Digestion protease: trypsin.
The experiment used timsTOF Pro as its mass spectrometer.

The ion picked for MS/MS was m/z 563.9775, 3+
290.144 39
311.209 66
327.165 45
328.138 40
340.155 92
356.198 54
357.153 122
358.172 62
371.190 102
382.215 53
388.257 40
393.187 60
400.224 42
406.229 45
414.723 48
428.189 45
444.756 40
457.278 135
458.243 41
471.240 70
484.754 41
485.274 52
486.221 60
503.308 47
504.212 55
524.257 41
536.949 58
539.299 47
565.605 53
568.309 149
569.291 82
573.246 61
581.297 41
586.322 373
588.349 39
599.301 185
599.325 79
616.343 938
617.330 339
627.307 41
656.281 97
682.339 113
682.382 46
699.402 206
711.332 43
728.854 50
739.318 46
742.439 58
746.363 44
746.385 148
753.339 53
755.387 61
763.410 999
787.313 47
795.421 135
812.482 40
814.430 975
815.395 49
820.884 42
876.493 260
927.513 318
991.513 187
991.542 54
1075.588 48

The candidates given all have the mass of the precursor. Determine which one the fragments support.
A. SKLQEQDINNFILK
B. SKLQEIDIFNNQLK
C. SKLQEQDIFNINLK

Answer: B
In terms of matched b and y ions, the counts are 3 for A, 12 for B and 3 for C.

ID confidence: 99%
Peak annotations: 311.209 -> b3-18, 357.153 -> internal NNQ, 371.190 -> internal LQE, 382.215 -> y6^2, 388.257 -> y3, 457.278 -> b4, 485.274 -> y4-17, 486.221 -> internal QEID, 568.309 -> b5-18, 569.291 -> b5-17, 586.322 -> b5, 599.325 -> y5-17, 616.343 -> y5, 617.330 -> y10^2, 682.382 -> b6-17, 699.402 -> b6, 746.385 -> y6-17, 763.410 -> y6, 814.430 -> b7, 876.493 -> y7, 927.513 -> b8, 991.513 -> y8